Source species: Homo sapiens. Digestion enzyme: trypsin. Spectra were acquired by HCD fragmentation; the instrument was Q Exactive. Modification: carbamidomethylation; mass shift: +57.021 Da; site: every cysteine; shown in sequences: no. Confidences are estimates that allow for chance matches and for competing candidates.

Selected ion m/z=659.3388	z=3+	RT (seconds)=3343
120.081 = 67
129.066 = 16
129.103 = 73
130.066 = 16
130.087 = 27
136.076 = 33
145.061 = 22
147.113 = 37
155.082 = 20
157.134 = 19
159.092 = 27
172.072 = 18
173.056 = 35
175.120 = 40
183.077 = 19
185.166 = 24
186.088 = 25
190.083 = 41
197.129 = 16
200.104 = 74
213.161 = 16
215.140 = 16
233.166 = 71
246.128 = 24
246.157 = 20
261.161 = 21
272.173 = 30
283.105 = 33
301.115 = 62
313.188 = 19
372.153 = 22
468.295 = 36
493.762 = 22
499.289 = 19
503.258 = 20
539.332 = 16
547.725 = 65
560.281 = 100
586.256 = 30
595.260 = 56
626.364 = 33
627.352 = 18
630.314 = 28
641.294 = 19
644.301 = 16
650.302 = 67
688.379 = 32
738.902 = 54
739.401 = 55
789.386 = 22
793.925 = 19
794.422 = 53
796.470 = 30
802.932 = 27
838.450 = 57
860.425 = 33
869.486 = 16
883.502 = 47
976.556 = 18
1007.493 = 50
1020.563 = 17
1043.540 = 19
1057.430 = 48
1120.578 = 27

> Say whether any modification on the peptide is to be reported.
The answer is no.

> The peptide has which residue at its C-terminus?
R = arginine.

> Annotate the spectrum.
y1 175.120
y2 272.173
y4 468.295
y5 539.332
y6 626.364
y8 796.470
y9 883.502
y10 1020.563
y13++ 688.379
y14++ 738.902
y15++ 802.932
y16++ 838.450
b2 173.056
b3 301.115
b4 372.153
y15-H2O++ 793.925
y15-NH3++ 794.422
b3-H2O 283.105
a2 145.061
y14++ iso1 739.401

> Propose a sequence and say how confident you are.
#1 DGQAQTLQNHSGLSAPVPR 0.99

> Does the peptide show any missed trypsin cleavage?
It has none.